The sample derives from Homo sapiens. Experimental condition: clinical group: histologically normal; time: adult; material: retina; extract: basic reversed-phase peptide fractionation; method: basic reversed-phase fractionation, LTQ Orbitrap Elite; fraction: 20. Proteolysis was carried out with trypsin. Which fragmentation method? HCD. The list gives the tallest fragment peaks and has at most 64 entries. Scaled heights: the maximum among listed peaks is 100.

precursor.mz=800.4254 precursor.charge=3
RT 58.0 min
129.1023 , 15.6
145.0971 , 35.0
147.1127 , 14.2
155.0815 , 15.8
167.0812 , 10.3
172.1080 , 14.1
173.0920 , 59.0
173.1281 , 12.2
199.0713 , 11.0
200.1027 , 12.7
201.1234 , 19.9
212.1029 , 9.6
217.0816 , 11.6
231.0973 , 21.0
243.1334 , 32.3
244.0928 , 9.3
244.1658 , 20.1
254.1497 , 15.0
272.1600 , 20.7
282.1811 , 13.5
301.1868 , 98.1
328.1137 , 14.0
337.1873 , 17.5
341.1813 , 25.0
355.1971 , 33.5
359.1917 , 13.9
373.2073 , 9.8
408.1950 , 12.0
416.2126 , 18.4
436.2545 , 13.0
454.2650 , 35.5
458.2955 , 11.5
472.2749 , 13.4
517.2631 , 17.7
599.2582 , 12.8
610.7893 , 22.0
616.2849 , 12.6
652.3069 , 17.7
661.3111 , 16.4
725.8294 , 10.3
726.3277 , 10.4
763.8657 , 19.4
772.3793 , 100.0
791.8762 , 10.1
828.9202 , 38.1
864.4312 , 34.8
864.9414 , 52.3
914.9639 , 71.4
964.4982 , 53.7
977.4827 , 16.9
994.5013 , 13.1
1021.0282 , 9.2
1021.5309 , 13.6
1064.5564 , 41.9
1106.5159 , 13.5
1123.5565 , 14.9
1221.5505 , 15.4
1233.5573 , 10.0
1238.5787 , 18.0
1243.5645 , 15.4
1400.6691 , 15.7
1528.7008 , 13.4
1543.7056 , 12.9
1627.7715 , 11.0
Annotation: 772.3793 y15++, 301.1868 y3, 914.9639 y18++, 173.0920 b2, 964.4982 y19++, 1064.5564 y21++, 828.9202 y16++, 454.2650 b5-H2O, 145.0971 a2, 341.1813 b4-H2O, 272.1600 b3, 244.1658 y2, 201.1234 internal SL, 763.8657 y15-NH3++, 416.2126 y4, 517.2631 y5, 155.0815 b2-H2O, 129.1023 y1-H2O, 254.1497 b3-H2O, 147.1127 y1, 359.1917 b4, 282.1811 internal ALP, 472.2749 b5, 173.1281 internal SL-CO, 217.0816 internal TD, 199.0713 internal TD-H2O
ID: TAVSLVTALPGRPSSC[Carbamidomethyl]VSVTDGPK
How sure: high
Modifications: carbamidomethylation on C16
Elemental formula: C102H175N29O35S
Precursor error: +0.7 ppm
Share of listed intensity explained: 57%
Observed mass: 2398.254 Da
Order not fixed by the main ion series: T1-A2, T7-A8, P10-V19